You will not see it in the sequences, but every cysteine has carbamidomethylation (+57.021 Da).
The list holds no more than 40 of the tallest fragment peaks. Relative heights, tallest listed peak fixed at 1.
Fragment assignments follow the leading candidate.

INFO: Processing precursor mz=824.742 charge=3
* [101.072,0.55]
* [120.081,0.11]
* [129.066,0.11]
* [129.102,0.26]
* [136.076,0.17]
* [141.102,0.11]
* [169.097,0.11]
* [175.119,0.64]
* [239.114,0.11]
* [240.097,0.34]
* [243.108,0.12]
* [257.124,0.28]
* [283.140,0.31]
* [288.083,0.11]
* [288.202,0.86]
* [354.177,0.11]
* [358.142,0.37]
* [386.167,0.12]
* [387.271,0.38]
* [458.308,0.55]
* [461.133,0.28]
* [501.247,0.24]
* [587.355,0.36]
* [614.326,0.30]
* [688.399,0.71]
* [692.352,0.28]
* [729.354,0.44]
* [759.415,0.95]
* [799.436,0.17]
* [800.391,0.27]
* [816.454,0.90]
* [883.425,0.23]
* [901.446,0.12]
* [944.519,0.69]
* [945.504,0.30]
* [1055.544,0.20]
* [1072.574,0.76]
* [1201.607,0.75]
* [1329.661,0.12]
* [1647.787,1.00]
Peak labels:
y1 +R	175.12
y2 +L	288.20
y3 +V	387.27
y4 +A	458.31
y5 +E	587.36
y6 +T	688.40
y7 +Q	816.45
y8 +Q	944.52
y9 +Q	1072.57
y10 +E	1201.61
y11 +Q	1329.66
b2 +AP	169.10
b4 +GQ	354.18
b5 +F	501.25
b6 +I	614.33
b7 +D	729.35
b8 +A	800.39
b9 +T	901.45
y7-NH3	799.44
y9-NH3	1055.54
b9-H2O	883.43
a2	141.10
NQ internal	243.11
QQ internal	257.12
PGQ internal	283.14
QQE internal	386.17
immonium Q	101.07
immonium F	120.08
Putative IDs: {"APGQFIDATNQQEQQQTEAVLR": 0.99}
Mods: none
Monoisotopic mass: 2471.2041 Da
Share of listed intensity explained: 71%
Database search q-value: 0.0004
Species: Trypanosoma brucei
Order not shown by the fragments: A1-P2, G3-Q4, N10-Q11

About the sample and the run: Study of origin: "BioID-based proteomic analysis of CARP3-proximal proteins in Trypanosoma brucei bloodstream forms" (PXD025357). Sample from Trypanosoma brucei. Sample details: material: cells; time: bloodstream form. The digest was prepared with trypsin. Instrument | Q Exactive. Fragments with a clear isotope pattern were recalculated as singly charged ions.